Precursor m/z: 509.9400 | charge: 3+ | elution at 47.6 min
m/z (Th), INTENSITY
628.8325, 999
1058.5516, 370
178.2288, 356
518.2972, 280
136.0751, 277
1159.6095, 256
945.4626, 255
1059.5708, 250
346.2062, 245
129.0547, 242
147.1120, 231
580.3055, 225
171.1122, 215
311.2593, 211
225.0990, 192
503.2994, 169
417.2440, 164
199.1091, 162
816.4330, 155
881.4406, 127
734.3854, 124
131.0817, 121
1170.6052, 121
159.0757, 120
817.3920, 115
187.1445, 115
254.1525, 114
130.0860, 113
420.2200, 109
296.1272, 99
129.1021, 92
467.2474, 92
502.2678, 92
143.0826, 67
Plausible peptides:
#1 ASIPTIEYLTAAGAK with a sodium ion in place of a proton (+21.982 Da) (unlocalised) [90%]
Marked peaks: 129.10 = y1-18, 130.09 = y1-17, 131.08 = a2, 136.08 = imm Y, 143.08 = int. AA, 147.11 = y1, 159.08 = b2, 171.11 = int. PT-28, 199.11 = int. PT, 254.15 = b3-18, 346.21 = y4, 417.24 = y5, 518.30 = y6, 580.31 = y11(2+), 628.83 = y12(2+), 945.46 = y9, 1058.55 = y10, 1159.61 = y11

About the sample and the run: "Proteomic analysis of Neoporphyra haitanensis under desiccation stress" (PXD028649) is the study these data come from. Organism of origin: Pyropia haitanensis. Conditions of this sample: material: thalli; treatment: desiccation to 5% relative water content. The digestion used trypsin. Mass spectrometer: Orbitrap Fusion Lumos. Fragmentation method: HCD.